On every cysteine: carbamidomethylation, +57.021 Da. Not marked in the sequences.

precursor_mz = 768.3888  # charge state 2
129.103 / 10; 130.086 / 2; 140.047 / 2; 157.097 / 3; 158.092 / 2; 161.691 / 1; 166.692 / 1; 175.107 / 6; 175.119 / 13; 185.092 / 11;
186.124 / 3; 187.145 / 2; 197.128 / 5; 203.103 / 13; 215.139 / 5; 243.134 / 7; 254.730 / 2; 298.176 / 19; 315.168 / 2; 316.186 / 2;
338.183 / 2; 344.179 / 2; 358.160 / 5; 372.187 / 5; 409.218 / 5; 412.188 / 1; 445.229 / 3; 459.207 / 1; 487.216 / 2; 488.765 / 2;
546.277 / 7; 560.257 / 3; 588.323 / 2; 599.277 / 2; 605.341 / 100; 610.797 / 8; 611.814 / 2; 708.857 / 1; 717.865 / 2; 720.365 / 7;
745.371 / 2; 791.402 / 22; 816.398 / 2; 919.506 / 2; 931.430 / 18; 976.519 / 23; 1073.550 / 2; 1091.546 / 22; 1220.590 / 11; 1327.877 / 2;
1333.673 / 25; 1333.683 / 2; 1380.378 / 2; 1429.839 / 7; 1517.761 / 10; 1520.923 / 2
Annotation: y1-NH3 158.092, a2 175.107, y1 175.119, b2-H2O 185.092, GK internal 186.124, TL-CO internal 187.145, PV internal 197.128, b2 203.103, TL internal 215.139, LE internal 243.134, b3-H2O 298.176, KAD internal 315.168, b3 316.186, y2 338.183, TLE internal 344.179, LED internal 358.160, DGKA internal 372.187, y3 409.218, b4 445.229, TLED internal 459.207, y9^2 488.765, y10^2 546.277, b5 560.257, y5 605.341, y11^2 610.797, y13-H2O^2 708.857, y13^2 717.865, y6 720.365, b7 745.371, y7 791.402, y8 919.506, b9 931.430, y9 976.519, y10 1091.546, y11 1220.590, y12 1333.673
Matches:
1) TTLEDGKADPVAYR [0.99]
Modifications: none; Formula: C66H106N18O24; Calculated mass: 1534.7627 Da; Bond coverage: 12 of 13; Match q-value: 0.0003; From protein: Probable glutamine--tRNA ligase (NEMVEDRAFT_v1g167786, A7S8N2); Species: Nematostella vectensis; Precursor neutral mass: 1534.763 Da

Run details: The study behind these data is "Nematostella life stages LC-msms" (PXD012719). The sample comes from Nematostella vectensis. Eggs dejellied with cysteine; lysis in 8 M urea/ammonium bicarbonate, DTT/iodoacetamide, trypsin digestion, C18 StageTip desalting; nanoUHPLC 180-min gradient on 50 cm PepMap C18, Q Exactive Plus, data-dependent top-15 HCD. Cleavage enzyme: trypsin. Processing: isotope clusters collapsed and converted to charge 1; other peaks left as measured.